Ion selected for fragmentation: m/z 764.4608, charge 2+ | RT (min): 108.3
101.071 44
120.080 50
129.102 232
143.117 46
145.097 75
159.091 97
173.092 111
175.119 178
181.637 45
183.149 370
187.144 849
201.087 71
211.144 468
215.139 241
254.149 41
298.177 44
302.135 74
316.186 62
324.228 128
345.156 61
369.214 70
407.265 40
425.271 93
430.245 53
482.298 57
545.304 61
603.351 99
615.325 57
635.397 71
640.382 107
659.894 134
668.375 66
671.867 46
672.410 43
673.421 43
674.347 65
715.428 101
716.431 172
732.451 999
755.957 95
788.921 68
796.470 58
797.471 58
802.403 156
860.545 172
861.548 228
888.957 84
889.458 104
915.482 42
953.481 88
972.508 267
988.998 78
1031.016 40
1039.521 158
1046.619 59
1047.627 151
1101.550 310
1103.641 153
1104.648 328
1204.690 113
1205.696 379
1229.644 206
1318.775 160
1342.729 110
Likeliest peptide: PLLTGWKPPLHIR (prob. 0.99)
Mass error: -1.0 ppm; Share of listed intensity explained: 35%; Bonds covered: 8 of 12; Protein: DEAD-box ATP-dependent RNA helicase 35 (RH35, Q9LU46); Position in protein: 106-118; Observed mass: 1526.907 Da; Peptide ends: one end was not made by the enzyme; Stretches of unproven order: P1-L2, P9-I12
Marked peaks:
101.071 44 unknown
120.080 50 unknown
129.102 232 unknown
143.117 46 unknown
145.097 75 unknown
159.091 97 Imm-W
173.092 111 unknown
175.119 178 y1
181.637 45 unknown
183.149 370 a2
187.144 849 unknown
201.087 71 unknown
211.144 468 b2
215.139 241 unknown
254.149 41 unknown
298.177 44 unknown
302.135 74 unknown
316.186 62 unknown
324.228 128 b3
345.156 61 internal TGW
369.214 70 unknown
407.265 40 b4-18
425.271 93 b4
430.245 53 unknown
482.298 57 b5
545.304 61 unknown
603.351 99 unknown
615.325 57 unknown
635.397 71 y5
640.382 107 a6
659.894 134 unknown
668.375 66 b6
671.867 46 unknown
672.410 43 unknown
673.421 43 unknown
674.347 65 unknown
715.428 101 y6-17
716.431 172 unknown
732.451 999 y6
755.957 95 unknown
788.921 68 unknown
796.470 58 b7
797.471 58 b7 M+1
802.403 156 unknown
860.545 172 y7
861.548 228 unknown
888.957 84 unknown
889.458 104 unknown
915.482 42 unknown
953.481 88 unknown
972.508 267 unknown
988.998 78 unknown
1031.016 40 unknown
1039.521 158 unknown
1046.619 59 y8
1047.627 151 unknown
1101.550 310 unknown
1103.641 153 unknown
1104.648 328 unknown
1204.690 113 y10
1205.696 379 unknown
1229.644 206 unknown
1318.775 160 unknown
1342.729 110 unknown

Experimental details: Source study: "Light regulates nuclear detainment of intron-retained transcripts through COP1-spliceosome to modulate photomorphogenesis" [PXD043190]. The sample is from Arabidopsis thaliana. The study asks how light and the E3 ligase COP1 control intron retention and nuclear detainment of intron-retained transcripts through the spliceosome during Arabidopsis seedling photomorphogenesis. For this proteomics part, tagged dominant cop1-6 suppressor proteins (DCS1–DCS6) were immunoprecipitated from overexpression lines, and co-purified proteins were identified to define the DCS interactomes and their links to the spliceosome. Sample details: genotype: DCS2 overexpression (YFP tag); treatment: immunoprecipitation bait DCS2 (YFP tag). The proteins were cleaved with trypsin. Measured on Orbitrap Fusion (HCD).